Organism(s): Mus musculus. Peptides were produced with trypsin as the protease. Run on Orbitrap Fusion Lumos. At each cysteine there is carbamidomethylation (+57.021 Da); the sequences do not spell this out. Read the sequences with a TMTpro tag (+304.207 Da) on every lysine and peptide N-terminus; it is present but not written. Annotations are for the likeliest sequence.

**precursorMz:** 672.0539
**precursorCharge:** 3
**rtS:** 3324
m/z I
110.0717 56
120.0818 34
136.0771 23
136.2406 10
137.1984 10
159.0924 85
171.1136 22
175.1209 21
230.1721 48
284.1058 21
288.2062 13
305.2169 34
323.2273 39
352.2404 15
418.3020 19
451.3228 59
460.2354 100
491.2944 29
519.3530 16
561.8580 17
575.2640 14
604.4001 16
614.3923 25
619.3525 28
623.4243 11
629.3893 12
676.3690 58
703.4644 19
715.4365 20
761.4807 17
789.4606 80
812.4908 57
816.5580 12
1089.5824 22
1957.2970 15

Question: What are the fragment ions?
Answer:
136.08 immonium Y
159.09 immonium W
171.11 GL internal
305.22 intact tag
451.32 y1
491.29 b1
614.39 y2
619.35 b2
676.37 b3
715.44 y3
789.46 b4
812.49 y4
1089.58 b6

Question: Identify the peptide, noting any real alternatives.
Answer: {"WQGLWNIPTYK": "99%"}

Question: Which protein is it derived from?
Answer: Phosphatidylserine synthase 2 (Ptdss2, Q9Z1X2), residues 253 to 263.

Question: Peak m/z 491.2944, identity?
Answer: Peak at m/z 491.2944, assigned b1: the first residue (W), charge 1+.